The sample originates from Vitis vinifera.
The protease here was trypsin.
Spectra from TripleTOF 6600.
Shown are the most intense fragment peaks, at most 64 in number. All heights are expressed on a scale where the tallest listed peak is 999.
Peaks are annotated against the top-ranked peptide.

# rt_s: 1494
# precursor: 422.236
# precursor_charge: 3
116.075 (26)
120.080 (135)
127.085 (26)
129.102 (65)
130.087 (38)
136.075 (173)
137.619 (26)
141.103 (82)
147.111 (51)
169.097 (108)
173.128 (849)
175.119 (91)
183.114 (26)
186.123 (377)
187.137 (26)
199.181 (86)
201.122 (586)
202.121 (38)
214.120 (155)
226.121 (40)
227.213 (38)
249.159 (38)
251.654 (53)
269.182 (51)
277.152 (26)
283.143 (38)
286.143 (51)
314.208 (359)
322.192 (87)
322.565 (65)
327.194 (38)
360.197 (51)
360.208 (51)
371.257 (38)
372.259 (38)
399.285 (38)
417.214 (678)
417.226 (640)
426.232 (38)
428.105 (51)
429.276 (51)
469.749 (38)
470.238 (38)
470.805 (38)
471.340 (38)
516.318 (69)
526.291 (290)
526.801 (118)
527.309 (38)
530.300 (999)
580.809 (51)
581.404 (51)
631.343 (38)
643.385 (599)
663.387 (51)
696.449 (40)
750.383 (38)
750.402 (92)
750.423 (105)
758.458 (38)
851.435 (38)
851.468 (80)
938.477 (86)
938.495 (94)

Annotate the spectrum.
120.080 (F immonium); 129.102 (y1-H2O); 130.087 (y1-NH3); 147.111 (y1); 186.123 (a2); 214.120 (b2); 327.194 (b3); 372.259 (y3); 417.226 (y8-H2O 2+); 426.232 (y8 2+); 429.276 (y4); 469.749 (y9 2+); 516.318 (y5); 526.291 (y10 2+); 526.801 (y10 2+ isotope); 527.309 (y10 2+ 2nd isotope); 663.387 (y6); 750.423 (y7); 851.468 (y8); 938.495 (y9)

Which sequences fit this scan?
{"NVLSTSFSGPKK": "firm, 99%"}

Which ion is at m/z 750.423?
m/z 750.423 is due to y7, that is, the last 7 residues (SFSGPKK), charge 1+.

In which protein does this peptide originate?
Heparanase-like protein 3 (VITISV_038549, A5C7G0), residues 399 to 410; it is shared, with other genes numbering 3.

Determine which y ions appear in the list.
y1, y3, y4, y5, y6, y7, y8, y9 and y10.

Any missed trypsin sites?
Total missed: 1 (after K11).